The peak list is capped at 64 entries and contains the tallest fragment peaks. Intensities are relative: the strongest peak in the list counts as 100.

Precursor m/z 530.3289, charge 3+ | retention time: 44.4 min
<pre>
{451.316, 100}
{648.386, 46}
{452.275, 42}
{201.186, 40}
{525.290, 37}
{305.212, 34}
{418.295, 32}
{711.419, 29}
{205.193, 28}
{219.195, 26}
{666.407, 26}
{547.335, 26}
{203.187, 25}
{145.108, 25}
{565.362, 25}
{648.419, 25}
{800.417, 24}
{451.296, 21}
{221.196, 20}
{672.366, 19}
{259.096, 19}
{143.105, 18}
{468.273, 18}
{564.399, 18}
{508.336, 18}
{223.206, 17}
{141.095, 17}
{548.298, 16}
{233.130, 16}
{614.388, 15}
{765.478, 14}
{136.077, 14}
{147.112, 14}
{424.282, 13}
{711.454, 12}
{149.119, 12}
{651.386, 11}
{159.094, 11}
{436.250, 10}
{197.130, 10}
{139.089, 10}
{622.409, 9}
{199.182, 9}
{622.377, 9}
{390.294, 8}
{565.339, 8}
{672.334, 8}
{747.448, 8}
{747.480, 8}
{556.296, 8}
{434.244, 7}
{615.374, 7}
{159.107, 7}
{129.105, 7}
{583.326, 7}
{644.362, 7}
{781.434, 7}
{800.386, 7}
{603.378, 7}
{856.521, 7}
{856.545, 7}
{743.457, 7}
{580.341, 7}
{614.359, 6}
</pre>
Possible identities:
- [iTRAQ8plex]-FLTVIPYK[iTRAQ8plex] - firm, 99%
Modifications: an iTRAQ 8-plex tag on the N-terminus and an iTRAQ 8-plex tag on K8
Chemical formula: C64[13C]14H125N15[15N]2O17
Calculated mass: 1587.9850 Da
Precursor error: -12.6 ppm
Explained intensity: 26%
Bond coverage: 6 of 7
Protein match: Nucleolar protein 11 (NOL11, A0ABI8A1W4)
Species: Felis catus
Neutral mass: 1587.965 Da
Marked peaks: 136.077: Y immonium | 305.212: cleaved tag | 424.282: a1 | 451.316: y1 | 452.275: b1 | 565.362: b2 | 614.388: y2 | 666.407: b3 | 747.480: b4-18 | 765.478: b4

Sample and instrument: The sample was taken from Felis catus. Recorded for this sample: time: 7 days post-infection. The digesting enzyme was trypsin. The measurements were made on TripleTOF 5600.